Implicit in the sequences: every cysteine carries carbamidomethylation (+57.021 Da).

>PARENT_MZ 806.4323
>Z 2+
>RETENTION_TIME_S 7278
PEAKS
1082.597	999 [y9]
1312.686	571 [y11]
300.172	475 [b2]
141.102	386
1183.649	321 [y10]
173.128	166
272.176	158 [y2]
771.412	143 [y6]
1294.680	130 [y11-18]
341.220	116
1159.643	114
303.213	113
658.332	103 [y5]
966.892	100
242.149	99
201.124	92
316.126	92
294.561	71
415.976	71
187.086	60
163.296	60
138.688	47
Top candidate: LWETPTLLWEAPR - 0.99
Chemical formula: C77H114N18O20; Explained intensity: 65%; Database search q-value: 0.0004; Source protein: Lipase maturation factor 2 (Lmf2, Q8C3X8); Protein positions: 57-69; Species: Mus musculus; Observed mass: 1610.850 Da; Order not fixed by the main ion series: L1-W2, P5-L7, W9-A11, P12-R13

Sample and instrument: The sample was obtained from Mus musculus. Conditions of this sample: strain: CT26; tumor type: colorectal cancer; extract: membrane-enriched fraction. Enzyme: trypsin. Instrument and fragmentation method: Q Exactive, HCD.